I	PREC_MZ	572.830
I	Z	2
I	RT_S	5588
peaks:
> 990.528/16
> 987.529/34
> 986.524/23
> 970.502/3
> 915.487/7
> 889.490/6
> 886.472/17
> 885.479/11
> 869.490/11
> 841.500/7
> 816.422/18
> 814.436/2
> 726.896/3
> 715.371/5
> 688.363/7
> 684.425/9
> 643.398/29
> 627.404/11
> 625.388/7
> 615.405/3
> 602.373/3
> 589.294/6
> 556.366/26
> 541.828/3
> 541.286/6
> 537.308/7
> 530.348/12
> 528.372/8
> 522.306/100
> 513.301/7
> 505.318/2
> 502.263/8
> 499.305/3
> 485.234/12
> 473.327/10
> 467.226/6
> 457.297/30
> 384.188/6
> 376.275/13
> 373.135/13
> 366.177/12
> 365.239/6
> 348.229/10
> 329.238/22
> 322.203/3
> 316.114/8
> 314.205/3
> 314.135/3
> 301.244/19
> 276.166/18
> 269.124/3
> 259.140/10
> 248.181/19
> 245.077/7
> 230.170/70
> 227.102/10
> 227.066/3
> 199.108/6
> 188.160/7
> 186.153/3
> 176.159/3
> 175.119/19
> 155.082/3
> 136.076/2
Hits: {"[+229.1629]-VQVSPERT": "99%"}
Mods: a TMT 6/10/11-plex tag on the N-terminus | Chemical formula: C46[13C]4H86N13[15N]O16 | Theoretical neutral mass: 1143.6451 Da | Protein match: Basement membrane-specific heparan sulfate proteoglycan core protein (HSPG2, P98160) | Organism: Homo sapiens | Precursor neutral mass: 1143.645 Da
Annotated peaks: {"y2": 276.17, "y4": 502.26, "y5": 589.29, "y6": 688.36, "y7": 816.42, "b1": 329.24, "b2": 457.30, "b3": 556.37, "b4": 643.40, "b6": 869.49, "b7^2": 513.30, "y2-NH3": 259.14, "y4-NH3": 485.23, "b4-H2O": 625.39, "a1": 301.24, "a3": 528.37, "a4": 615.41, "a6": 841.50, "SPE internal": 314.14, "intact tag": 230.17}

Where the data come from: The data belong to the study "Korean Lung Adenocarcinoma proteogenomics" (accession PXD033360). Sample species: Homo sapiens. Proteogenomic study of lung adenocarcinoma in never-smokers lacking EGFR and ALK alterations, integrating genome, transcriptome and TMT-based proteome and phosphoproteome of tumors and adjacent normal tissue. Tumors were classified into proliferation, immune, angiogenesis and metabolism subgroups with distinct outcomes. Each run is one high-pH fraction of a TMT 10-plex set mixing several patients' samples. The sample: material: lung tissue; clinical group: never-smoker lung adenocarcinoma without EGFR or ALK alteration; extract: tryptic peptides, high-pH reversed-phase fraction, global proteome; fraction: 9. The peptides result from digestion with trypsin. For these measurements the instrument was Q Exactive and fragmentation was done by HCD.